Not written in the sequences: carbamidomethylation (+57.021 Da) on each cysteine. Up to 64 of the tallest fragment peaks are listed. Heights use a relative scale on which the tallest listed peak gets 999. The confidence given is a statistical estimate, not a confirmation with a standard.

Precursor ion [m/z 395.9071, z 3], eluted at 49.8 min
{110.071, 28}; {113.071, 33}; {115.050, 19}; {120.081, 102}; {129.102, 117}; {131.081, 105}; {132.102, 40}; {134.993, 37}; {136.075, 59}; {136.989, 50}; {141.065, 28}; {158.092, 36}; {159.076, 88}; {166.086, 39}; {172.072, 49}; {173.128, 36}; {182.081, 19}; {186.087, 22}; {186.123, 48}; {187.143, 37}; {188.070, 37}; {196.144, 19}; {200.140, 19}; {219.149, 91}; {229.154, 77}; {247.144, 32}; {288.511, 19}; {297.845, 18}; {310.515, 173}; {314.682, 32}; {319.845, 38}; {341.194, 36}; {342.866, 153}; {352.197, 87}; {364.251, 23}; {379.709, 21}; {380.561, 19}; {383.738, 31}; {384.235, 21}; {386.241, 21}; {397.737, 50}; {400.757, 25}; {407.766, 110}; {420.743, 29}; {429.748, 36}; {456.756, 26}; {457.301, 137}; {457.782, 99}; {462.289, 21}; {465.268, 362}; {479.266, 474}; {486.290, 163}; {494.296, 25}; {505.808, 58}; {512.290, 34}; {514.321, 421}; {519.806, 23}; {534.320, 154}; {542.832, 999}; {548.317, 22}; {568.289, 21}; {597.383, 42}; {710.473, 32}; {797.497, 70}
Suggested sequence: TGNVSIRGRIL (prob. 99%)
Modified residues: none | Intensity explained: 44% | Cleavages seen: 6 of 10 | Taxon: Homo sapiens | Observed mass: 1184.699 Da | Residues the ladder does not order: I6-I10
Annotated peaks: y1+ (132.102) | y6++ (364.251) | y7++ (407.766) | y8++ (457.301) | y9++ (514.321) | y10++ (542.832) | b2+ (159.076) | y5-NH3+ (597.383) | y6-NH3+ (710.473) | y7-NH3+ (797.497) | y9-NH3++ (505.808) | y10-NH3++ (534.320) | b2-H2O+ (141.065) | a2+ (131.081) | int(GN) (172.072)

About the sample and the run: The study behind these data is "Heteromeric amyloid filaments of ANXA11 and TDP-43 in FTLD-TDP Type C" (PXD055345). Biological source: Homo sapiens. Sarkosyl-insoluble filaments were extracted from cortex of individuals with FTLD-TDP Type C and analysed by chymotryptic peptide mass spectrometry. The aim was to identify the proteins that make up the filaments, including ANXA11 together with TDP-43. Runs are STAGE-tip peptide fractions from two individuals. Conditions of this sample: material: prefrontal cortex, sarkosyl-insoluble filament extract; clinical group: FTLD-TDP type C; extract: sarkosyl-insoluble, chymotrypsin digest; fraction: 4. For digestion, chymotrypsin was used. Fragment spectra were generated by HCD and measured on Q Exactive Plus.